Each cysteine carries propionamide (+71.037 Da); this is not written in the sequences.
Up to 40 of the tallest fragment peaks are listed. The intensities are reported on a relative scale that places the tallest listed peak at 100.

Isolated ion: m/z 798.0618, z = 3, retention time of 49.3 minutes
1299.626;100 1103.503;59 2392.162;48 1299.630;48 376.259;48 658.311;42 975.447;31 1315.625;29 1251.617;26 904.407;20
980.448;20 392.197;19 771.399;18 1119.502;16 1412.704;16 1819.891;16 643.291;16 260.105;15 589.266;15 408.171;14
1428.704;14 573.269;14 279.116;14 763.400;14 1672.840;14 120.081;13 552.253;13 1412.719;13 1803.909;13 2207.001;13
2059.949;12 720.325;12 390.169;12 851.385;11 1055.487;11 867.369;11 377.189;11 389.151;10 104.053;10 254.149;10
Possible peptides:
#1 LAMQEFM[Oxidation]ILPVGAANFHEAMR (prob. 0.60)
#2 LAM[Oxidation]QEFMILPVGAANFHEAMR (prob. 0.35)
Observed mass: 2391.164 Da
Fragment ions for the leading candidate: 104.053 = immonium M; 120.081 = immonium F; 254.149 = int PVG; 260.105 = int MQ; 377.189 = y3; 389.151 = int MQE; 552.253 = y10²⁺; 573.269 = b5; 643.291 = y5; 720.325 = b6; 763.400 = y14²⁺; 867.369 = b7; 904.407 = y7; 975.447 = y8; 980.448 = b8; 1103.503 = y10; 1299.626 = y12; 1412.704 = y13; 1672.840 = y15; 1819.891 = y16; 2059.949 = y18-NH3; 2392.162 = p

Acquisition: In terms of species, the sample is from Dicentrarchus labrax. The study tests how high pressure processing (600 MPa, 25 °C, 5 min) affects the quality and shelf life of European sea bass fillets stored at 2 °C, compared with unprocessed control fillets. Label-free SWATH-MS proteomics was run on pooled myofibrillar and sarcoplasmic protein extracts from control and processed fillets after short-term and long-term storage. Myofibrillar (Tris/DTT/SDS) or sarcoplasmic (Tris) muscle extracts, acrylamide alkylation, short-GeLC in-gel trypsin digestion, C18 cleanup; nanoLC ChromXP C18 45 min gradient, TripleTOF 5600, IDA library of pooled mixture then SWATH per pool. Experimental condition: run type: pooled QC. The peptides come from proteins digested with trypsin. Note that the instrument was TripleTOF 5600.